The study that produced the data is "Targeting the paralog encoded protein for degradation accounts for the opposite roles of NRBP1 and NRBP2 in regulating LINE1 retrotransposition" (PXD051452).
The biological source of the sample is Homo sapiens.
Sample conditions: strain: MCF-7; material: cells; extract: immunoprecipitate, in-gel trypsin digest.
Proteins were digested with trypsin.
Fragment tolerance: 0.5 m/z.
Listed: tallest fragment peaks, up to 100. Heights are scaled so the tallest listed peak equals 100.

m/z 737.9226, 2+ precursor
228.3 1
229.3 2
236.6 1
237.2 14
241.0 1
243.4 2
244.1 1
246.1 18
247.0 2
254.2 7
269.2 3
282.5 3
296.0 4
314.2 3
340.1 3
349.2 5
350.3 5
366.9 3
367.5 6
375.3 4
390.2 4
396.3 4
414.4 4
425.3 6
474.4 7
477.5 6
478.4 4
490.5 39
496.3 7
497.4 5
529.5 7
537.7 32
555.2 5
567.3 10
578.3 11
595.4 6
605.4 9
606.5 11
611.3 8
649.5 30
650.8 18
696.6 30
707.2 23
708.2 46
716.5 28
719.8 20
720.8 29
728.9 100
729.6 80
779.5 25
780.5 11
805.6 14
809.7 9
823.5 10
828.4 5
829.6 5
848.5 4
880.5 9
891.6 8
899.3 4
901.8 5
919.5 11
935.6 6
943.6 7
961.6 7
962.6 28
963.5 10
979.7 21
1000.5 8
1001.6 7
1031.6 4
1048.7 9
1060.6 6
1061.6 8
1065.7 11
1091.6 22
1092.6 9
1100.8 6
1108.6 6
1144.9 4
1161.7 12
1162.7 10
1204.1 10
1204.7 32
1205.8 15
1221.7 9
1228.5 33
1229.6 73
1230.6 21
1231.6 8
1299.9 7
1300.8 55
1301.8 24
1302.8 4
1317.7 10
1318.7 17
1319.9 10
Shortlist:
1. (+26)-VKLEAEIATYRR, strong
PTMs: an acetaldehyde adduct on the N-terminus; Theoretical neutral mass: 1473.8304 Da; Precursor error: +0.2 ppm; Share of listed intensity explained: 43%; Bonds covered: 9 of 11; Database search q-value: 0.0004; Precursor neutral mass: 1473.831 Da
Peak identities: {"b2-NH3": 237.2, "b2": 254.2, "b3-H2O": 349.2, "b3": 367.5, "y3-NH3": 477.5, "y8^2": 490.5, "b4": 496.3, "b5": 567.3, "y4-NH3": 578.3, "y4": 595.4, "y5-NH3": 649.5, "b6": 696.6, "prec-H2O^2": 728.9, "y6": 779.5, "y6 isotope": 780.5, "b7": 809.7, "b8": 880.5, "y7-NH3": 891.6, "y8-H2O": 961.6, "y8-NH3": 962.6, "y8-NH3 isotope": 963.5, "y8": 979.7, "y9-NH3": 1091.6, "y9-NH3 isotope": 1092.6, "y9": 1108.6, "b10": 1144.9, "y10-NH3": 1204.7, "y10-NH3 isotope": 1205.8, "y10": 1221.7, "b11": 1300.8, "b11 isotope": 1301.8}